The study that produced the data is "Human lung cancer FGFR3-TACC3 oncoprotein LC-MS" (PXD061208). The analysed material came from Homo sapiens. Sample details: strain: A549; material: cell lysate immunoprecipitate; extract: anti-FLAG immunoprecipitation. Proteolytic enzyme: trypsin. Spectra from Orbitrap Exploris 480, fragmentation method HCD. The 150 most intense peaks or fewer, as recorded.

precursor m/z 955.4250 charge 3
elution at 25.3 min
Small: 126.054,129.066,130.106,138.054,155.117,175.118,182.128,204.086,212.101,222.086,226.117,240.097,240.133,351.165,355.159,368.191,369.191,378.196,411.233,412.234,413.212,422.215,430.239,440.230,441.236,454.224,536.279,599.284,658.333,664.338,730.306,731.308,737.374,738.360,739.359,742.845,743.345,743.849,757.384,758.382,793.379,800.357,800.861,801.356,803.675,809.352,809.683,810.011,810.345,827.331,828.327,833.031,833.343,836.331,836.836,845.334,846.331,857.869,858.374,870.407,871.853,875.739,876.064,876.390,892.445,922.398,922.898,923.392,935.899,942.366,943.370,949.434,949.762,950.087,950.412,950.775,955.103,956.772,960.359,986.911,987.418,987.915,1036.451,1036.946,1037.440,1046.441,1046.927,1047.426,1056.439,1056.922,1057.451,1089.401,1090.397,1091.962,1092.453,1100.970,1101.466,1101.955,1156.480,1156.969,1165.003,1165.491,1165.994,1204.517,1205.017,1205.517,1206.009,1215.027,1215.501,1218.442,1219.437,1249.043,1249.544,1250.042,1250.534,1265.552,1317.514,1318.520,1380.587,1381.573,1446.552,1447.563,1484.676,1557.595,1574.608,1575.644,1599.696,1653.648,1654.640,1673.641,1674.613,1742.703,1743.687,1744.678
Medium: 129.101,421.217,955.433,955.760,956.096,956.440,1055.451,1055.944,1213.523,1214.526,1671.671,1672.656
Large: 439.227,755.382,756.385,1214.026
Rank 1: [Gln->pyro-Glu]-QQKAPQEVEEDDGRSGAGEDPPMPASR [99%]
PTMs: cyclisation to pyroglutamate on the N-terminus
Formula: C116H182N36O47S
Precursor mass error: -5.1 ppm
Explained intensity: 65%
Bond coverage: 16 of 26
Protein match: Transforming acidic coiled-coil-containing protein 3 (TACC3, Q9Y6A5)
Organism: Homo sapiens
Labelled peaks:
m/z 129.066: GA internal
m/z 175.118: y1
m/z 212.101: a2
m/z 222.086: b2-H2O
m/z 226.117: PQ internal
m/z 240.097: b2
m/z 351.165: b3-NH3
m/z 355.159: PQE internal
m/z 368.191: b3
m/z 369.191: b3 13C
m/z 378.196: y7^2+
m/z 411.233: a4
m/z 412.234: a4 13C
m/z 413.212: y4-NH3
m/z 421.217: b4-H2O
m/z 430.239: y4
m/z 439.227: b4
m/z 440.230: b4 13C
m/z 441.236: b4 13C2
m/z 454.224: PQEV internal
m/z 536.279: b5
m/z 658.333: y6
m/z 664.338: b6
m/z 737.374: y7-H2O
m/z 738.360: y7-NH3
m/z 739.359: y7-NH3 13C
m/z 742.845: y15^2+
m/z 743.345: y15^2+ 13C
m/z 743.849: y15^2+ 13C2
m/z 755.382: y7
m/z 756.385: y7 13C
m/z 757.384: y7 13C2
m/z 758.382: y7 13C3
m/z 793.379: b7
m/z 800.357: y16^2+
m/z 800.861: y16^2+ 13C
m/z 801.356: y16^2+ 13C2
m/z 833.031: y24^3+
m/z 857.869: y17^2+
m/z 858.374: y17^2+ 13C
m/z 870.407: y8
m/z 892.445: b8
m/z 922.398: y18^2+
m/z 922.898: y18^2+ 13C
m/z 923.392: y18^2+ 13C2
m/z 949.762: parent-NH3^3+
m/z 986.911: y19^2+
m/z 987.418: y19^2+ 13C
m/z 987.915: y19^2+ 13C2
m/z 1036.451: y20^2+
m/z 1036.946: y20^2+ 13C
m/z 1037.440: y20^2+ 13C2
m/z 1046.441: b20-H2O^2+
m/z 1046.927: b20-NH3^2+
m/z 1047.426: b20-NH3^2+ 13C
m/z 1055.451: b20^2+
m/z 1055.944: b20^2+ 13C
m/z 1056.439: b20^2+ 13C2
m/z 1091.962: y21-H2O^2+
m/z 1100.970: y21^2+
m/z 1101.466: y21^2+ 13C
m/z 1156.480: y22-NH3^2+
m/z 1165.003: y22^2+
m/z 1204.517: y23-H2O^2+
m/z 1205.017: y23-H2O^2+ 13C
m/z 1205.517: y23-H2O^2+ 13C2
m/z 1206.009: y23-H2O^2+ 13C3
m/z 1213.523: y23^2+
m/z 1214.026: y23^2+ 13C
m/z 1214.526: y23^2+ 13C2
m/z 1215.027: y23^2+ 13C3
m/z 1249.043: y24^2+
m/z 1249.544: y24^2+ 13C
m/z 1250.042: y24^2+ 13C2
m/z 1250.534: y24^2+ 13C3
m/z 1265.552: b11
m/z 1380.587: b12
m/z 1484.676: y15
m/z 1599.696: y16